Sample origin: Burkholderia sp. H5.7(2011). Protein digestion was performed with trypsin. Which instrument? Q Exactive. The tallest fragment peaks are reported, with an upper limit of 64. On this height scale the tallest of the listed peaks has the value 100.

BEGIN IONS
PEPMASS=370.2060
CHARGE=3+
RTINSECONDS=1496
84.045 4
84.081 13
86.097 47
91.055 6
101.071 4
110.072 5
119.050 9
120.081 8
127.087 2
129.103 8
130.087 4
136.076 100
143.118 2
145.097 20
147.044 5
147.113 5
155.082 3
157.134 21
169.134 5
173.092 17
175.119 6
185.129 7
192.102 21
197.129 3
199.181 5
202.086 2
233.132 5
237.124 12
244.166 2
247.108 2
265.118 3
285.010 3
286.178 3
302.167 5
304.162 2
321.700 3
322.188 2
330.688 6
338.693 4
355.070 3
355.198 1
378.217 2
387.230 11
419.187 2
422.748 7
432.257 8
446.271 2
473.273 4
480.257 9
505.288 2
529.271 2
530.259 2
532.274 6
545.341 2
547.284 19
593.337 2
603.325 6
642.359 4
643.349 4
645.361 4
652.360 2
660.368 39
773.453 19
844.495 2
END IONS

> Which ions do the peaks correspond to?
147.113 → y1
432.257 → y3
547.284 → y4
660.368 → y5
330.688 → y5²⁺
773.453 → y6
387.230 → y6²⁺
844.495 → y7
422.748 → y7²⁺
473.273 → y8²⁺
265.118 → b2
129.103 → y1-H2O
130.087 → y1-NH3
529.271 → y4-H2O
530.259 → y4-NH3
642.359 → y5-H2O
247.108 → b2-H2O
237.124 → a2
145.097 → internal TA-CO
155.082 → internal TA-H2O
157.134 → internal AL-CO
173.092 → internal TA
185.129 → internal AL
286.178 → internal TAL
84.045 → immonium E-H2O
84.081 → immonium K-NH3
86.097 → immonium L/I
136.076 → immonium Y

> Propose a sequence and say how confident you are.
1. YTALLDREK | 99%